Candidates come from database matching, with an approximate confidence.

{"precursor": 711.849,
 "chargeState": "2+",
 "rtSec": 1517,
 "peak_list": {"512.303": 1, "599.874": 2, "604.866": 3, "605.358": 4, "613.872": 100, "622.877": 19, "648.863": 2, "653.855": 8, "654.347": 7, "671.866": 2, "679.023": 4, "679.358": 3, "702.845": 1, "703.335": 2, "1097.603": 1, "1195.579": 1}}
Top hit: [TMT6plex]-VNS[Phospho]NRS[Phospho]K[TMT6plex]
Match confidence: about even, 60%
Neutral mass: 1421.683 Da
Peaks accounted for:
512.30	b3-H3PO4
702.85	parent-H2O^2
703.34	parent-NH3^2

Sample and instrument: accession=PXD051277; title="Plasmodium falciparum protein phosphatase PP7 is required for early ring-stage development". The sample was obtained from Plasmodium falciparum 3D7. The sample: strain: 3D7 DiCre PP7-HA:loxP; material: schizonts (saponin-lysed parasite pellet); medium: RPMI 1640 with Albumax II in human erythrocytes; extract: SMOAC phosphopeptide enrichment, basic reversed-phase fractionation; tmt channels: vehicle (DMSO) vs rapamycin-induced PP7 disruption, 5 each; fraction: fraction 4. The protease here was trypsin. The fragmentation method was CID, and the measurements were made on Orbitrap Eclipse.